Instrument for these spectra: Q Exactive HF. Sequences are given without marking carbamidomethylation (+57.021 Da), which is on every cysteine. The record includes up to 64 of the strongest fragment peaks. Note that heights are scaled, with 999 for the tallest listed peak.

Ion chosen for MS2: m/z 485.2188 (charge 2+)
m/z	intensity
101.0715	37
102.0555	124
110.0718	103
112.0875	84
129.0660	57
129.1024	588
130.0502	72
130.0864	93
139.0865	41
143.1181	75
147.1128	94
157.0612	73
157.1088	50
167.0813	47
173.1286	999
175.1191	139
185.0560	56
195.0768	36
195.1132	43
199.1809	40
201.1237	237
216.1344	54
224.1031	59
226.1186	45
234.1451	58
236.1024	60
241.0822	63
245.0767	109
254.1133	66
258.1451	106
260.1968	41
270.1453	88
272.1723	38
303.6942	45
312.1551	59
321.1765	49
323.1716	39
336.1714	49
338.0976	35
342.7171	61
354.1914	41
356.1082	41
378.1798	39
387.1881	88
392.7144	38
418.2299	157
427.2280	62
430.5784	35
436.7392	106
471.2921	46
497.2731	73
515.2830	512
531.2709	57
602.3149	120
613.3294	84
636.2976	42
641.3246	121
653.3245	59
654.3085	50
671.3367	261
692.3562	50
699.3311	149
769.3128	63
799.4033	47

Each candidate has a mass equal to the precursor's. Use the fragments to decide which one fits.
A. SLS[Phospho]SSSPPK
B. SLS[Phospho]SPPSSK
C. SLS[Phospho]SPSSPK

B
b and y ions matched in the spectrum: 6 for A, 9 for B and 7 for C.

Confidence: probable, 95%
Matched peaks:
129.1024  y1-H2O
130.0864  y1-NH3
147.1128  y1
173.1286  a2
195.1132  PP internal
201.1237  b2
216.1344  y2-H2O
234.1451  y2
258.1451  y5++
270.1453  b3-H3PO4
321.1765  y3
336.1714  y7-H3PO4++
392.7144  y8-H3PO4++
418.2299  y4
497.2731  y5-H2O
515.2830  y5
602.3149  y6
671.3367  y7-H3PO4
769.3128  y7